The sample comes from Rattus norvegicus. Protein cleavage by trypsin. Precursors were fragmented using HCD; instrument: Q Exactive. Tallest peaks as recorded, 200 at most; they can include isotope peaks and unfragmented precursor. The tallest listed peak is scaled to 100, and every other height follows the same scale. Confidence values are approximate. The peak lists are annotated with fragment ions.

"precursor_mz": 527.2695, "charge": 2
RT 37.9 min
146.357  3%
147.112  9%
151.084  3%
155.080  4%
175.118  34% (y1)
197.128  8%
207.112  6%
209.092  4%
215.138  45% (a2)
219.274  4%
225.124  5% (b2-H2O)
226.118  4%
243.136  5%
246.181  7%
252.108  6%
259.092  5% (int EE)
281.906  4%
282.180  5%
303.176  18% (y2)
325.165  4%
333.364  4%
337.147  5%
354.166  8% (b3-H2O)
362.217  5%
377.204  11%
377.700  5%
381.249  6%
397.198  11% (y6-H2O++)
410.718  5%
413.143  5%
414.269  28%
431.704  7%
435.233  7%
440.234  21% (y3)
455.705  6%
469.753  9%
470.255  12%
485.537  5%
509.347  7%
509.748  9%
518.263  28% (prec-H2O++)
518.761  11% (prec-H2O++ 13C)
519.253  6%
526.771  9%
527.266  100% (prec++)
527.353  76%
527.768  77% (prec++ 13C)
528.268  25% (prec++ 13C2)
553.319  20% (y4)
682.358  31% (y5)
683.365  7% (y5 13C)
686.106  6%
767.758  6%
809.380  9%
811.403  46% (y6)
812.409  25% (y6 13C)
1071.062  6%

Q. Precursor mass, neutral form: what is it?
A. With 1.00728 as the proton mass, (m/z − 1.00728) × 2 = 1052.524 Da.

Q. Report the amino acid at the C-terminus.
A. Arginine (R)

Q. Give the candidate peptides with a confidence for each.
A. EIEELHQR, probability 0.99

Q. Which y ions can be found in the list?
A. y1, y2, y3, y4, y5 and y6.

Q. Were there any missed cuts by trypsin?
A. No site was missed.

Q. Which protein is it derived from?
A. Serine/threonine-protein kinase 3 (Stk3, O54748), residues 462 to 469.

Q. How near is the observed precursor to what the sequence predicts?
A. The mass error is -0.6 ppm, as the calculated m/z is 527.2698.